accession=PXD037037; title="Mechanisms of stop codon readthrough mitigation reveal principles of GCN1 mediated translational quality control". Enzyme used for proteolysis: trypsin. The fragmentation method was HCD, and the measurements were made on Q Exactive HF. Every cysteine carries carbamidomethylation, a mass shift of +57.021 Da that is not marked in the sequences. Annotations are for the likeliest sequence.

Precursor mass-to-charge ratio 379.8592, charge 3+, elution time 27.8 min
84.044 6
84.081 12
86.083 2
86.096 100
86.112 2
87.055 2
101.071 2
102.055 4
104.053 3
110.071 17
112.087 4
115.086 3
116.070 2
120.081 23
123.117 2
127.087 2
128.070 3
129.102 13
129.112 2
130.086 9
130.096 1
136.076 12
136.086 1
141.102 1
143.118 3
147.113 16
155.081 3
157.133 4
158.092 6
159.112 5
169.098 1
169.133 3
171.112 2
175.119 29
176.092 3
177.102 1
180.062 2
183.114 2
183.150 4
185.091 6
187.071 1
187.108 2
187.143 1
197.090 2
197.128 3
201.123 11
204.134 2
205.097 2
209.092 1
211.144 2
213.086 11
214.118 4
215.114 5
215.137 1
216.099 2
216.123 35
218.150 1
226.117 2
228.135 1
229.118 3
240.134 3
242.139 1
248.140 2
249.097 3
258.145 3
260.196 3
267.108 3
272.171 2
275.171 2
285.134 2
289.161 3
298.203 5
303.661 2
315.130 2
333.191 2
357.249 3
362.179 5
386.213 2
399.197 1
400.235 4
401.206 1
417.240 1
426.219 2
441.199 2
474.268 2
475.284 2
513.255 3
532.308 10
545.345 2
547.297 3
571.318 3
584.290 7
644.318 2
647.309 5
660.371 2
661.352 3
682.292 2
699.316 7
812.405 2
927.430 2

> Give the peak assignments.
175.119 is y1 +R, 289.161 is y2 +N, 426.219 is y3 +H, 513.255 is y4 +S, 584.290 is y5 +A, 699.316 is y6 +D, 812.405 is y7 +I, 927.430 is y8 +D, 211.144 is b2 +IP, 158.092 is y1-NH3, 205.097 is y3-NH3(2+), 682.292 is y6-NH3, 183.150 is a2, 441.199 is int(PDID), 86.096 is imm. L/I, 87.055 is imm. N, 110.071 is imm. H, 112.087 is imm. R-NH3, 129.112 is imm. R

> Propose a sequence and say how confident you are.
IPDIDASHNR, probability 0.99